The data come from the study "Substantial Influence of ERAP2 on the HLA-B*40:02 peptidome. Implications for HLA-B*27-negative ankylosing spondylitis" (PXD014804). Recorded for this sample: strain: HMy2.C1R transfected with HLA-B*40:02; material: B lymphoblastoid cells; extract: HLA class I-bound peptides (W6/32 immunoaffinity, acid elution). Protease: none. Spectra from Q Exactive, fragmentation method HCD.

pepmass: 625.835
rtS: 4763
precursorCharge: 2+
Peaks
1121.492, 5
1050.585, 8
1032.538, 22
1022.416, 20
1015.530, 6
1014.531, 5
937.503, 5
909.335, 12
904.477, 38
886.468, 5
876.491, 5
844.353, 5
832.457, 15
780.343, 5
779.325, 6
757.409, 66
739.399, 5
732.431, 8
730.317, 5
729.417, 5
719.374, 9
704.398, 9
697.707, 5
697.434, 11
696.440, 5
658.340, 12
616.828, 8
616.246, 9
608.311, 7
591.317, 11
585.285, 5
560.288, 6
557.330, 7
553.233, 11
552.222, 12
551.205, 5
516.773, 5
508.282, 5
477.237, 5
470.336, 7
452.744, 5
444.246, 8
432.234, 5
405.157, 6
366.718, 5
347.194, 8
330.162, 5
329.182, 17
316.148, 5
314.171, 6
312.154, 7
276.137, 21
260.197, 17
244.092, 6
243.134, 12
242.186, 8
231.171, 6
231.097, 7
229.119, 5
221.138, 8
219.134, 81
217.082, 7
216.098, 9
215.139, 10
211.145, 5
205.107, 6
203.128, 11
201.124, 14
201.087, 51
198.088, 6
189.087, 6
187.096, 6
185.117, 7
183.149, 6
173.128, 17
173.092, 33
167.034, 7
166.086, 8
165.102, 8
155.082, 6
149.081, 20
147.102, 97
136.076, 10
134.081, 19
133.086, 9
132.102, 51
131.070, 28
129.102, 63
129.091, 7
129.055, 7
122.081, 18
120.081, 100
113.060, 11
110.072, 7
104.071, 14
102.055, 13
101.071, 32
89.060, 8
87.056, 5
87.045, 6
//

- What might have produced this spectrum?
  AELKTDVFQSL
Match probability: 0.99

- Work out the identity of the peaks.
  y1 132.102 | y2 219.134 | y3 347.194 | y8 937.503 | y9 1050.585 | b2 201.087 | b3 314.171 | b6 658.340 | b7 757.409 | b8 904.477 | b8^2+ 452.744 | b9 1032.538 | b9^2+ 516.773 | b10^2+ 560.288 | y2-H2O 201.124 | y3-H2O 329.182 | y3-NH3 330.162 | y4-NH3 477.237 | b7-H2O 739.399 | b8-H2O 886.468 | b9-H2O 1014.531 | a2 173.092 | a7 729.417 | precursor-H2O^2+ 616.828 | int(TD-CO) 189.087 | int(QS-H2O) 198.088 | int(EL-CO) 215.139 | int(QS) 216.098 | int(TD) 217.082 | int(LK) 242.186 | int(EL) 243.134 | int(FQ) 276.137 | int(TDV) 316.148 | int(KTDV) 444.246 | Q immonium 101.071 | E immonium 102.055 | F immonium 120.081 | b9-H2O 13C 1015.530

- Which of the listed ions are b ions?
  b2, b3, b6, b7, b8, b9 and b10.

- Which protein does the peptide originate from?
  Cytoplasmic FMR1-interacting protein 2 (CYFIP2, Q96F07), residues 1011 to 1021.